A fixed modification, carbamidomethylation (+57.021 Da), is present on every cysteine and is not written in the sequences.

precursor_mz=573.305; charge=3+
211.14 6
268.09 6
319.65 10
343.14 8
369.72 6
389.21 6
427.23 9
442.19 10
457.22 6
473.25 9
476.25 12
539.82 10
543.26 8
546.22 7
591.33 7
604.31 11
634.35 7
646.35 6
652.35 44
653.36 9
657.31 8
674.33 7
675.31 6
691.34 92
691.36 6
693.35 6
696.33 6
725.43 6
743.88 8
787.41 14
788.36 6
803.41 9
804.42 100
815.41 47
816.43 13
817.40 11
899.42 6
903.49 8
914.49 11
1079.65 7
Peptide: IPVMPNYVISQSNQK [0.99]
Formula: C76H124N20O23S; From protein: L-lysine 2,3-aminomutase (NEF87_002590, A0ABY6HS13); Species: Candidatus Lokiarchaeum; Neutral mass: 1716.893 Da; Order not fixed by the main ion series: I1-N6, N13-K15
Peak assignments: 389.21 -> y3; 476.25 -> y4; 604.31 -> y5; 691.34 -> y6; 804.42 -> y7; 903.49 -> y8; 652.35 -> b6; 815.41 -> b7; 914.49 -> b8; 696.33 -> y12-NH3^2; 634.35 -> b6-H2O; 787.41 -> a7; 343.14 -> int. MPN

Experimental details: Organism(s): Candidatus Lokiarchaeum ossiferum. Sample conditions: material: formaldehyde-crosslinked cell lysate; treatment: anti-Lokiactin antibody pull-down; extract: immunoprecipitation, on-bead digest. The proteins underwent trypsin digestion. Recorded on timsTOF HT.